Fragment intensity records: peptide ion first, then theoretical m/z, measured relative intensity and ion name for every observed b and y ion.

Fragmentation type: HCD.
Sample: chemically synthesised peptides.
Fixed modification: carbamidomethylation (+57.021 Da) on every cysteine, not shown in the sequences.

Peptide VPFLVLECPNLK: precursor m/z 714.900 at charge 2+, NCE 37
1329.724=2 [y11]
1232.671=15 [y10]
1085.602=24 [y9]
972.518=41 [y8]
958.507=1 [b8]
873.450=51 [y7]
798.476=3 [b7]
760.366=27 [y6]
669.433=2 [b6]
665.365=1 [y11^2]
631.323=41 [y5]
556.349=6 [b5]
471.293=100 [y4]
457.281=38 [b4]
437.229=1 [y7^2]
374.240=7 [y3]
344.197=29 [b3]
260.197=12 [y2]
197.128=43 [b2]
147.113=8 [y1]

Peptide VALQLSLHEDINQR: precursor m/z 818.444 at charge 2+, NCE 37
1465.776=8 [y12]
1352.692=21 [y11]
1224.633=60 [y10]
1111.549=100 [y9]
1024.517=39 [y8]
911.433=87 [y7]
774.374=45 [y6]
645.331=45 [y5]
612.820=6 [y10^2]
556.278=12 [y9^2]
530.305=91 [y4]
456.220=24 [y7^2]
417.220=17 [y3]
412.255=14 [b4]
303.178=14 [y2]
284.197=35 [b3]
175.119=22 [y1]
171.113=63 [b2]

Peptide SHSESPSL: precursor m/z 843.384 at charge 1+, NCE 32
712.290=7 [b7]
528.205=45 [b5]
441.173=23 [b4]
403.219=11 [y4]
316.187=38 [y3]
312.130=33 [b3]
225.098=100 [b2]

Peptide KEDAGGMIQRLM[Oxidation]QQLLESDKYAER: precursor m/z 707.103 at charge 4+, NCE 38
1223.627=13 [y10]
1110.543=67 [y9]
997.458=93 [y8]
870.435=8 [y14^2]
868.416=90 [y7]
858.432=13 [b15^2]
802.376=38 [b8]
801.890=41 [b14^2]
781.384=32 [y6]
737.861=44 [b13^2]
682.343=17 [b18^3]
675.346=6 [y16^3]
673.831=44 [b12^2]
666.357=89 [y5]
612.317=8 [y10^2]
558.252=12 [b6]
555.775=10 [y9^2]
543.772=6 [b10^2]
538.262=85 [y4]
501.230=6 [b5]
499.233=9 [y8^2]
492.243=6 [b13^3]
444.209=5 [b4]
434.712=22 [y7^2]
391.196=7 [y6^2]
375.199=34 [y3]
373.172=18 [b3]
333.682=18 [y5^2]
304.162=8 [y2]
258.145=9 [b2]
175.119=100 [y1]

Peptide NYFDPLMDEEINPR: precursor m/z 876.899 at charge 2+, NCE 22
1475.683=34 [y12]
1328.615=50 [y11]
1213.588=100 [y10]
1116.535=6 [y9]
1003.451=15 [y8]
872.411=24 [y7]
819.877=6 [y13^2]
757.384=6 [y6]
750.346=5 [b6]
738.345=9 [y12^2]
607.298=32 [y10^2]
540.209=35 [b4]
425.182=36 [b3]
386.215=24 [y3]
278.114=39 [b2]
272.172=20 [y2]

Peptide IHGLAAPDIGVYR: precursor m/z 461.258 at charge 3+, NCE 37
819.436=6 [y7]
775.410=9 [b8]
722.383=27 [y6]
607.356=37 [y5]
563.330=36 [b6]
494.272=100 [y4]
492.293=23 [b5]
437.251=12 [y3]
421.256=12 [b4]
338.182=18 [y2]
308.172=38 [b3]
251.150=28 [b2]
175.119=33 [y1]

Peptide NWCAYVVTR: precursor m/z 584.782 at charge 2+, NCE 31
1054.514=1 [y8]
868.435=100 [y7]
708.404=51 [y6]
695.261=1 [b5]
637.367=27 [y5]
532.197=1 [b4]
527.761=2 [y8^2]
474.303=15 [y4]
461.160=9 [b3]
434.721=1 [y7^2]
375.235=11 [y3]
301.130=15 [b2]
276.167=6 [y2]
175.119=5 [y1]

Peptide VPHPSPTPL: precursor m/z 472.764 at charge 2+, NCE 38
716.373=11 [b7]
611.340=1 [y6]
518.272=9 [b5]
514.287=1 [y5]
431.240=1 [b4]
358.690=1 [b7^2]
334.187=36 [b3]
330.202=1 [y3]
308.166=1 [b6^2]
259.640=1 [b5^2]
229.155=100 [y2]
197.128=2 [b2]
132.102=5 [y1]